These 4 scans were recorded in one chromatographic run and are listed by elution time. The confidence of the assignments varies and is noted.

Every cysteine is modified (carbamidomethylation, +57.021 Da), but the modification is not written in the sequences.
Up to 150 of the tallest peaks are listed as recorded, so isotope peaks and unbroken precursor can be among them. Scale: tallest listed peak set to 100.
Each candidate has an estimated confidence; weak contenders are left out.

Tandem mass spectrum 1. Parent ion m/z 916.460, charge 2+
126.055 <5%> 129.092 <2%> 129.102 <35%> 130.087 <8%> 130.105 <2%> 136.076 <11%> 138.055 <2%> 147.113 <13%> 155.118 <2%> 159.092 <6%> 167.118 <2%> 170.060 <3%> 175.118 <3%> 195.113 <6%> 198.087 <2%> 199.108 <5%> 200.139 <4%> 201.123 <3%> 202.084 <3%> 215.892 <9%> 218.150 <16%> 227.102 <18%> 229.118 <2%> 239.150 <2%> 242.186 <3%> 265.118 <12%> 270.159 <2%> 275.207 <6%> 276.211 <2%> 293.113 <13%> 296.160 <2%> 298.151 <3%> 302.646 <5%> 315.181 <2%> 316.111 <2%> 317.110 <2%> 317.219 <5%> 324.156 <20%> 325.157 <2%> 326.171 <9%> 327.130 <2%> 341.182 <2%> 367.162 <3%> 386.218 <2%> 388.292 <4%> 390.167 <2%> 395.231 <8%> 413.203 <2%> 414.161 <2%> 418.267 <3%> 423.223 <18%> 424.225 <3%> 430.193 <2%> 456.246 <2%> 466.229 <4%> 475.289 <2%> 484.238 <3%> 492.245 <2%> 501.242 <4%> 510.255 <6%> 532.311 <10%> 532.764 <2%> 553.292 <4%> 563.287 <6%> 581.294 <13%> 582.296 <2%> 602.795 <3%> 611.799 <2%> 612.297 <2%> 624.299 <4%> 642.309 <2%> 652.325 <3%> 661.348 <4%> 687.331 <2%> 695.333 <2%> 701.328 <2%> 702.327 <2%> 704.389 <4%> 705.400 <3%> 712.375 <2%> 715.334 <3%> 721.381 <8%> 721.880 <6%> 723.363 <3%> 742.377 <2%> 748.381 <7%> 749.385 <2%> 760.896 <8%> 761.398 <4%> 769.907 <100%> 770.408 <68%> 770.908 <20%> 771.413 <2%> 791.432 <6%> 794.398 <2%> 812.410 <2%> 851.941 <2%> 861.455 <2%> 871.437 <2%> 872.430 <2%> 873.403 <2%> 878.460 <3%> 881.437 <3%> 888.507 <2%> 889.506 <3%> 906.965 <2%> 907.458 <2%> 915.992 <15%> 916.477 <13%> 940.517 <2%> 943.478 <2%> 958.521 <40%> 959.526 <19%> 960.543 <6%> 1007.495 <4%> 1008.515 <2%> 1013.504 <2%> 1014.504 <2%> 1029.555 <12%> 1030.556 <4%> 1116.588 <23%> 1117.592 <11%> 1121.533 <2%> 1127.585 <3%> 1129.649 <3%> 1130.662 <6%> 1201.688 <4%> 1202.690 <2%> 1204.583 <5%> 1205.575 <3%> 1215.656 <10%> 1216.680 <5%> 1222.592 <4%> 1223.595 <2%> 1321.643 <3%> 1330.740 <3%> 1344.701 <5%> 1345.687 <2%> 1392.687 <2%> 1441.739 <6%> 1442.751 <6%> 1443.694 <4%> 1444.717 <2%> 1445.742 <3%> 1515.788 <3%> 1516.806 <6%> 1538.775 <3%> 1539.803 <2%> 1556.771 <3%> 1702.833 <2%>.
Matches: {"YEPPEVSAPLSEGGTVAK via the M+1 peak": 0.99}
Modifications: none
Theoretical neutral mass: 1829.9047 Da
Intensity explained: 67%
Cleavages seen: 15 of 17
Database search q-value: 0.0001
Neutral mass: 1830.905 Da (M+1 peak)
Explained peaks:
ion	m/z
y16^2	769.91
y16^2 isotope	770.41
y10	958.52
y1-H2O	129.10
y12	1116.59
EPP internal	324.16
y16^2 2nd isotope	770.91
y10 isotope	959.53
PPEV internal	423.22
EP internal	227.10
y2	218.15
PPEVSA internal	581.29
y1	147.11
b2	293.11
a2	265.12
y11	1029.56
imm(Y)	136.08
y12 isotope	1117.59
y13	1215.66
y6	532.31
PEV internal	326.17
y15^2	721.38
y1-NH3	130.09
y16-H2O^2	760.90
y8	748.38
PPEVS internal	510.26
y15	1441.74
y15 isotope	1442.75
PP internal	195.11
y15^2 isotope	721.88
EP-CO internal	199.11
y14	1344.70
y3	317.22
y16-H2O^2 isotope	761.40
y7	661.35
y11 isotope	1030.56
y2-H2O	200.14
b6	715.33
PEVSA internal	484.24
y2-NH3	201.12
PPEV internal isotope	424.23
y4	418.27
EPP internal isotope	325.16
y10-H2O	940.52
y16^2 3rd isotope	771.41
PPEVSA internal isotope	582.30
y5	475.29
b8	873.40
y8 isotope	749.39
y1-H2O isotope	130.11
b3	390.17
EV internal	229.12
parent-H2O^2 isotope	907.46
PP-CO internal	167.12
a6	687.33
y15-H2O^2	712.38
parent-H2O^2	906.97
PEVS internal	413.20

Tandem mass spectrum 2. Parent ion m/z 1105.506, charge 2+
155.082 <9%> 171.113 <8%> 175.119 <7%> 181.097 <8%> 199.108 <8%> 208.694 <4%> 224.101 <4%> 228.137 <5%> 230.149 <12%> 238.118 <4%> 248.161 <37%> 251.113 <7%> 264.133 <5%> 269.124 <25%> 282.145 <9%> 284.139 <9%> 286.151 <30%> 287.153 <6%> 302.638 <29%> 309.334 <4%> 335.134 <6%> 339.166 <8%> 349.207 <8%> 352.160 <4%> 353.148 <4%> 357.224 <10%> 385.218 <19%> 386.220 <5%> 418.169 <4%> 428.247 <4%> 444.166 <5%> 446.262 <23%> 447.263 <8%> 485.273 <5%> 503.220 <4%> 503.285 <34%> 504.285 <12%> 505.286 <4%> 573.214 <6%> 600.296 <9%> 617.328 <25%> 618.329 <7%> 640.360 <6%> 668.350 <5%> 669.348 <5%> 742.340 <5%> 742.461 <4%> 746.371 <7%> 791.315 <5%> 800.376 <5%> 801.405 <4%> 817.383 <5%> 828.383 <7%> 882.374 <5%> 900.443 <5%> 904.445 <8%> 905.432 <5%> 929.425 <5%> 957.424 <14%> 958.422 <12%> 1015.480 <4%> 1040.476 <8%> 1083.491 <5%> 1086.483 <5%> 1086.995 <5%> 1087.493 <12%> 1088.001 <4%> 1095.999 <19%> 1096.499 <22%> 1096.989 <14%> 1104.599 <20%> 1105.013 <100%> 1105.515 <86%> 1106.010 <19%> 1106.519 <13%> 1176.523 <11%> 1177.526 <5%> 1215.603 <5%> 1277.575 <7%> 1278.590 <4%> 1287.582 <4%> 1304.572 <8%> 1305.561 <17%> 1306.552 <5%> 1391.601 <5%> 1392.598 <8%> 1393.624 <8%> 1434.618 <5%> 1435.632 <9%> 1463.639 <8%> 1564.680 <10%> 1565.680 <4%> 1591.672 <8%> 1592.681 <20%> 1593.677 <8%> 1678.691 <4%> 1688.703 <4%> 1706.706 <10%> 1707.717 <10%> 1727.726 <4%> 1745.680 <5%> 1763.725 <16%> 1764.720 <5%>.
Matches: {"ERVPWCEFAESAENGPTTK via the M+2 peak": 0.60, "ERVPWCEFAESAEN(deam)GPTTK via the M+1 peak": 0.40}
Neutral mass: 2208.997 Da (M+2 peak)
Explained peaks, taking the likeliest candidate:
ion	m/z
y2	248.16
y5	503.29
b2	286.15
y6	617.33
b2-NH3	269.12
y4	446.26
parent-NH3^2 isotope	1096.50
b13 isotope	1592.68
parent-NH3^2	1096.00
b3	385.22
b7	957.42
y5 isotope	504.29
b7 isotope	958.42
y2-H2O	230.15
y11-NH3	1087.49
a3	357.22
PW internal	284.14
y6-NH3	600.30
GP internal	155.08
b11 isotope	1392.60
PT internal	199.11
b13	1591.67
b10	1304.57
PT-CO internal	171.11
y3	349.21
y9	904.45
PT-H2O internal	181.10
b13 2nd isotope	1593.68
y4 isotope	447.26
y6 isotope	618.33
y7	746.37
b6	828.38
a5	640.36
PWCE internal	573.21
b2 isotope	287.15
b5	668.35
a7	929.43
y8-NH3	800.38
PWCEFA internal	791.32
b5 isotope	669.35
b11	1391.60
b3 isotope	386.22
y5-H2O	485.27
b8-H2O	1086.48
y4-H2O	428.25
y5 2nd isotope	505.29
b14-NH3	1688.70
y10-H2O	1015.48

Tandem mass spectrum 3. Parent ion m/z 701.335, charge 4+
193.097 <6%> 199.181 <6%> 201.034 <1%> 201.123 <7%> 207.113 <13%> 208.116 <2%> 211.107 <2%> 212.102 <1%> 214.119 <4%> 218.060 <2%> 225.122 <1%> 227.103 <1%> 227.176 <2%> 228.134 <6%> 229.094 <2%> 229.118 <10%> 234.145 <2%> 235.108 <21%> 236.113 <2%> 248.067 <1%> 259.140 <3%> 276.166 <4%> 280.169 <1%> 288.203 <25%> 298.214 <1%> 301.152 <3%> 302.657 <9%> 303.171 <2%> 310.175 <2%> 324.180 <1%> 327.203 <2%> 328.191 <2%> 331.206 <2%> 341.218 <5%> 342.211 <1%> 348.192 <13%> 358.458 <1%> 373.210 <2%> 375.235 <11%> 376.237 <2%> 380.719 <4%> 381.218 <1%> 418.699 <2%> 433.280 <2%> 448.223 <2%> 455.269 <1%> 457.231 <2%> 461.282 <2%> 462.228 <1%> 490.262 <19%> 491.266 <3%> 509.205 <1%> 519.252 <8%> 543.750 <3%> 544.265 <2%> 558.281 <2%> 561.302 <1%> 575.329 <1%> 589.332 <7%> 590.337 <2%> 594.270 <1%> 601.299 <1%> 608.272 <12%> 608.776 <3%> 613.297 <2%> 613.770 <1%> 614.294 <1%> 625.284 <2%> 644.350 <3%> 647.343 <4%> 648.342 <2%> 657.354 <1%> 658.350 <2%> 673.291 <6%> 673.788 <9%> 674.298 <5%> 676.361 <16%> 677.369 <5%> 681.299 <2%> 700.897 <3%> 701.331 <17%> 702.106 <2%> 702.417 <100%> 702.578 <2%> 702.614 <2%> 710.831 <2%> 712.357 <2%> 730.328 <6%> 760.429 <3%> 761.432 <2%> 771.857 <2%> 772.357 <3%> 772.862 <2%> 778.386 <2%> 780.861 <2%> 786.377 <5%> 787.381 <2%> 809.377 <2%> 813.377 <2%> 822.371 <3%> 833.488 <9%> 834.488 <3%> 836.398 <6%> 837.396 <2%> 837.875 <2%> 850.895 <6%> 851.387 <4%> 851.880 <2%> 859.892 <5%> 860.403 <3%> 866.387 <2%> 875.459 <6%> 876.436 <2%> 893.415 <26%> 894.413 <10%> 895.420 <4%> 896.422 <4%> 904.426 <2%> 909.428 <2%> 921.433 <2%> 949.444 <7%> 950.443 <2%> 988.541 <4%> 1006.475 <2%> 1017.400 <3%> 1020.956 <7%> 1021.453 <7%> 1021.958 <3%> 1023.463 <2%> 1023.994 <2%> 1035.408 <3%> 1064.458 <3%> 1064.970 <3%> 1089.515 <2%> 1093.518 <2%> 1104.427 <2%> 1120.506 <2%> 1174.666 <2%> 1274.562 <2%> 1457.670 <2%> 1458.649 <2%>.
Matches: {"YALINVSPPDHHGFCSIGCSVDVTR via the M+1 peak": 0.98}
Modifications: only the fixed ones
Theoretical neutral mass: 2800.3061 Da
Intensity explained: 32%
Cleavages seen: 13 of 24
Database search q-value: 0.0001
Neutral mass: 2801.311 Da (M+1 peak)
Explained peaks:
ion	m/z
y8	893.42
b2	235.11
y4	490.26
y6	676.36
b3	348.19
a2	207.11
y3	375.24
y8 isotope	894.41
y5	589.33
y18^2 isotope	1021.45
y18^2	1020.96
y7	836.40
y6 isotope	677.37
LIN internal	341.22
y8 2nd isotope	895.42
y8 3rd isotope	896.42
y2	276.17
y4 isotope	491.27
y2-NH3	259.14
y18^2 2nd isotope	1021.96
y19^2	1064.46
NVS internal	301.15
y5 isotope	590.34
y6-H2O	658.35
y7^2	418.70
b2 isotope	236.11
INV internal	327.20
y7 isotope	837.40
y3 isotope	376.24
y15^2	866.39
y10	1093.52
a2 isotope	208.12
b6-NH3	657.35
ALI internal	298.21

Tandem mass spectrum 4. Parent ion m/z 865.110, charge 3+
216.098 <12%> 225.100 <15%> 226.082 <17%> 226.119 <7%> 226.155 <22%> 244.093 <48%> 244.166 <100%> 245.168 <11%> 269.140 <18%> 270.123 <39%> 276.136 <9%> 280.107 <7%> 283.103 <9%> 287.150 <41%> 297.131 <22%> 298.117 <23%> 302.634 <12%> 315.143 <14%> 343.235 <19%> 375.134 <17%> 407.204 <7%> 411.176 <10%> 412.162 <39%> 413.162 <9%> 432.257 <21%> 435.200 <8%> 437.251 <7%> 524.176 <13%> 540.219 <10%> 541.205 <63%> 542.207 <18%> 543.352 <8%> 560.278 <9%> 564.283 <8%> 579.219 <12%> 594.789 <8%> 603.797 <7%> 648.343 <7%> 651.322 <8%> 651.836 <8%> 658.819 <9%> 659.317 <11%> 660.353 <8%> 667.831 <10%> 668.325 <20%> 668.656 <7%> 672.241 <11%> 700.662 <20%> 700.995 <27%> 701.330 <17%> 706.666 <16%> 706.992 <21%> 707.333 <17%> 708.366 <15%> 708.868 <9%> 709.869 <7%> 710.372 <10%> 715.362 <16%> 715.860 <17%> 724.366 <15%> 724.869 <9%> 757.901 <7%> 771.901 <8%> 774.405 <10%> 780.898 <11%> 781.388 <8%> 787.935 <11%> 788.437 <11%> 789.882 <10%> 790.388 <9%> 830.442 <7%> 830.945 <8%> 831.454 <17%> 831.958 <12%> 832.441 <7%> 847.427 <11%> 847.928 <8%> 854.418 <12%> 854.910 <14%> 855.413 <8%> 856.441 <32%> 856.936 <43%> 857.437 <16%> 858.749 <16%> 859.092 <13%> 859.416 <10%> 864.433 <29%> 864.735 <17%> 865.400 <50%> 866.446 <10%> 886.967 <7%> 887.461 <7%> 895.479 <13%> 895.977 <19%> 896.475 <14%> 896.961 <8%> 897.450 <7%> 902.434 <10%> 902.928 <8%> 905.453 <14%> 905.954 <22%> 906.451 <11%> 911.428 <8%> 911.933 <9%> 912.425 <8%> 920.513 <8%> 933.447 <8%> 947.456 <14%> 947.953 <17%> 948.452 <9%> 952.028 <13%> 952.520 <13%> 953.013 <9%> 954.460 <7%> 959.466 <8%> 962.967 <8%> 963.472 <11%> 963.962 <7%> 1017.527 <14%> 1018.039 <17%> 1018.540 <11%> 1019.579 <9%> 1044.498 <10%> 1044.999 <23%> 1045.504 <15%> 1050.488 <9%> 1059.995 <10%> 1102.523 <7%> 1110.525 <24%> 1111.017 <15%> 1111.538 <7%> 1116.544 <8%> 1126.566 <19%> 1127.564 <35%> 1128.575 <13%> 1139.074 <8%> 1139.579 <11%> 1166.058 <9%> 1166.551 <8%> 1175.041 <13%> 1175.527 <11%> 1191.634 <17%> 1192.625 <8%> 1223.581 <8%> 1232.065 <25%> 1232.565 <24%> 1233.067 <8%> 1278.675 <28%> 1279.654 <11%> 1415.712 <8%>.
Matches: {"QWNEMIQSPGRPVAMWHSIVPK via the M+2 peak": 0.90}
Modifications: none
Theoretical neutral mass: 2590.2937 Da
Intensity explained: 34%
Cleavages seen: 9 of 21
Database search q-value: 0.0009
Neutral mass: 2592.308 Da (M+2 peak)
Explained peaks:
ion	m/z
y2	244.17
b4-NH3	541.21
a2	287.15
b3-NH3	412.16
parent^3	864.43
b2-NH3	298.12
b2-H2O	297.13
y2-H2O	226.16
y3	343.24
y16^2 isotope	895.98
b4-NH3 isotope	542.21
b16-H2O^2 isotope	947.95
NEM internal	375.13
y15^2	831.45
parent-NH3^3	858.75
b15-NH3^2	854.91
y16^2 2nd isotope	896.48
b16-H2O^2	947.46
y18^2	1017.53
b2	315.14
y16^2	895.48
y17^2	952.03
b15-H2O^2	854.42
y15^2 isotope	831.96
y20^2 isotope	1139.58
y14^2 isotope	788.44
b5-NH3	672.24
y2 isotope	245.17
y14^2	787.94
b3-H2O	411.18
b4-H2O	540.22
b18-NH3^2	1060.00
b16-H2O^2 2nd isotope	948.45
b3-NH3 isotope	413.16
b20-NH3^2	1166.06
b20-NH3^2 isotope	1166.55
b15-NH3^2 isotope	855.41
y20^2	1139.07
y5	543.35
HSIV internal	437.25
y16-NH3^2 isotope	887.46
y16-NH3^2	886.97

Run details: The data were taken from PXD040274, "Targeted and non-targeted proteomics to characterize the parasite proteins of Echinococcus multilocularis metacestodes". The sample analysed here came from Echinococcus multilocularis. Experimental condition: material: metacestode vesicle tissue; method: nanoLC C18, Q Exactive, data-dependent label-free. The protease here was trypsin. Fragmentation was done with HCD.